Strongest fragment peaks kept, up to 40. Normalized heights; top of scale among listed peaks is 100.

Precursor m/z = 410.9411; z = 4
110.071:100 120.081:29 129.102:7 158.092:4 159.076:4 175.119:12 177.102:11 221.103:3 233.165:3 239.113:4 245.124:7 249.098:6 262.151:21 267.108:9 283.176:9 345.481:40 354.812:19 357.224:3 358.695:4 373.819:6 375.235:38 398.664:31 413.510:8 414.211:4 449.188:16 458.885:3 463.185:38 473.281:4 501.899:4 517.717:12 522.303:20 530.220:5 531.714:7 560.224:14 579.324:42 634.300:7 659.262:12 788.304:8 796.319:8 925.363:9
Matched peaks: y(1) +R (175.119), y(2) +S (262.151), y(3) +I (375.235), y(4) +F (522.303), y(5) +G (579.324), y(6)^2 +H (358.695), y(11)^3 (458.885), y(12)^3 +E (501.899), b(2) +HE (267.108), b(6) (796.319), b(6)^2 (398.664), b(7) +E (925.363), b(7)^2 (463.185), b(8)^2 +H (531.714), b(8)^3 (354.812), b(9)^2 +G (560.224), b(9)^3 (373.819), y(1)-NH3 (158.092), y(2)-NH3 (245.124), y(3)-H2O (357.224), y(7)-H2O^2 (414.211), b(2)-H2O (249.098), a(2) (239.113), internal ERQ[Deamidated]D (530.220), immonium H (110.071), immonium F (120.081)
Rank 1: HEERQ[Deamidated]DEHGFISR (strong, 95%)
Modifications: deamidation on Q5
Calculated monoisotopic mass: 1639.7339 Da
Precursor error: +0.9 ppm
Share of listed intensity explained: 76%
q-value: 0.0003
Source protein: Alpha-crystallin B chain (CRYAB, P02511)
Observed mass: 1639.735 Da
Order not fixed by the main ion series: E3-D6

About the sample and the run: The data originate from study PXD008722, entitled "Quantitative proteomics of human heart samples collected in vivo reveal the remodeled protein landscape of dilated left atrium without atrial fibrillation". This sample is of Homo sapiens origin. Recorded for this sample: material: right atrium biopsy; clinical group: mitral valve regurgitation; fraction: 6. Digested with trypsin. Instrument: Q Exactive; fragmentation: HCD.